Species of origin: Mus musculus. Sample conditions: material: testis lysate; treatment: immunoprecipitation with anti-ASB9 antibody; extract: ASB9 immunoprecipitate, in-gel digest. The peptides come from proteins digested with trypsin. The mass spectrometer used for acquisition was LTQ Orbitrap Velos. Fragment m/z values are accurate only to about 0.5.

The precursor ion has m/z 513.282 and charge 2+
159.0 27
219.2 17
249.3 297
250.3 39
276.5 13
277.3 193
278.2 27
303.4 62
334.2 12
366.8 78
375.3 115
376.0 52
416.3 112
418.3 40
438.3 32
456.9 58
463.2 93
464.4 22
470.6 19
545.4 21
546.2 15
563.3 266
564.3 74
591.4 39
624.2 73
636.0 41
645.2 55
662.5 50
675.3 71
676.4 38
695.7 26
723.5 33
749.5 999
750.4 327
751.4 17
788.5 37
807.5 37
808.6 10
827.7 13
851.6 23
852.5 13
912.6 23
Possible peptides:
* YLWQLFR: probable, 90%
PTMs: none
Calculated mass: 1024.5494 Da
Backbone bonds with an ion: 4 of 6
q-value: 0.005
Annotation:
m/z 749.5: y5
m/z 750.4: y5 isotope
m/z 249.3: a2
m/z 563.3: y4
m/z 277.3: b2
m/z 375.3: y5^2
m/z 463.2: b3
m/z 564.3: y4 isotope
m/z 418.3: y3-NH3
m/z 591.4: b4
m/z 159.0: immonium W
m/z 851.6: b6
m/z 464.4: b3 isotope
m/z 545.4: y4-H2O
m/z 852.5: b6 isotope